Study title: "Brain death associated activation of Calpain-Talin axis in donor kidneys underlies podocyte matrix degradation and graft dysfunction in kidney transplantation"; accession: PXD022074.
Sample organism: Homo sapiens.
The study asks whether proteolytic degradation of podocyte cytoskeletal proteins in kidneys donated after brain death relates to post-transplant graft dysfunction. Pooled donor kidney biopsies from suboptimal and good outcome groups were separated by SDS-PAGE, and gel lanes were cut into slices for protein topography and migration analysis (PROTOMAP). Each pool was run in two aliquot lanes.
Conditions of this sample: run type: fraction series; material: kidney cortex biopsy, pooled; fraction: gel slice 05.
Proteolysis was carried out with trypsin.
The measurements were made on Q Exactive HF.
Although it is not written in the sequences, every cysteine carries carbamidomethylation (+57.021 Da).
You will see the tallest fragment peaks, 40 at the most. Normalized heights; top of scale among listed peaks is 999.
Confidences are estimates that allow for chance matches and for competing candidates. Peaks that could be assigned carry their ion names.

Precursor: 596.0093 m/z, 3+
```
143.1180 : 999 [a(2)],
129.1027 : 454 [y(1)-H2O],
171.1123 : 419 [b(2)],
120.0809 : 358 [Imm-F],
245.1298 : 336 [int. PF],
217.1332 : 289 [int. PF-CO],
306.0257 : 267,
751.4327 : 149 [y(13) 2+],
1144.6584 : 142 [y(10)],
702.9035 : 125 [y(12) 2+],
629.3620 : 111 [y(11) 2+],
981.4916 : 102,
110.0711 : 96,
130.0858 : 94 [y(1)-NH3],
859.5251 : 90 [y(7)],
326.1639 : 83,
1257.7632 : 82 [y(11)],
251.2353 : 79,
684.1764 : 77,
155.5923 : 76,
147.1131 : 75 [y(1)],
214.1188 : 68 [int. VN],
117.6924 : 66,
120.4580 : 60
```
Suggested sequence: AVNPFLADVDKLKLDK (probable, 90%)
PTMs: none; Theoretical neutral mass: 1785.0036 Da; Matched intensity: 81%; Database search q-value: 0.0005; Protein: Cytoskeleton-associated protein 5 (CKAP5, Q14008); Protein's organism: Homo sapiens; Precursor neutral mass: 1785.006 Da; Order not shown by the fragments: A1-V2, A7-V9, D10-D15